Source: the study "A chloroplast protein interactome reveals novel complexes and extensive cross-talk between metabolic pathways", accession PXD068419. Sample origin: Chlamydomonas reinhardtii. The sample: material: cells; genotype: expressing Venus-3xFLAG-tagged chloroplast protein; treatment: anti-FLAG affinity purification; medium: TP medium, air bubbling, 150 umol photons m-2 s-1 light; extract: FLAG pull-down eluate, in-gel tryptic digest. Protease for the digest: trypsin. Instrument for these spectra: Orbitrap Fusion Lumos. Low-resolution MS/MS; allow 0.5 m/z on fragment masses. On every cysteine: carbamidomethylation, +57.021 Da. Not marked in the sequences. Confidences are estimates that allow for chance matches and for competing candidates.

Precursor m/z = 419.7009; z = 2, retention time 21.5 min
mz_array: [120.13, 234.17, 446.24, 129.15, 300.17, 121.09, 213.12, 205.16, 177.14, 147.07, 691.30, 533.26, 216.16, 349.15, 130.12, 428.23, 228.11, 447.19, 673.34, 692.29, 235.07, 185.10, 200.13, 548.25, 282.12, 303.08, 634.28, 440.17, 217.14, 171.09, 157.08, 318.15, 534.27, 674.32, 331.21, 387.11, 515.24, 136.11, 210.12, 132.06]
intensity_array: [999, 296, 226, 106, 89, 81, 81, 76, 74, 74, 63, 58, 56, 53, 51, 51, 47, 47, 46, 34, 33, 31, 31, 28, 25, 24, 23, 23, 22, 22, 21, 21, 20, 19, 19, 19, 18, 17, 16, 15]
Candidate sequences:
1. FGTSPDSK - 99%
PTMs: none
Theoretical neutral mass: 837.3868 Da
Share of listed intensity explained: 44%
Bond coverage: 7 of 7
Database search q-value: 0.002
Measured neutral mass: 837.387 Da
Stretches of unproven order: none
Identified fragments:
mz,ion
147.07,y1
234.17,y2
349.15,y3
446.24,y4
533.26,y5
634.28,y6
691.30,y7
205.16,b2
692.29,b7
129.15,y1-H2O
216.16,y2-H2O
331.21,y3-H2O
428.23,y4-H2O
515.24,y5-H2O
673.34,y7-H2O
177.14,a2
447.19,y4+i
534.27,y5+i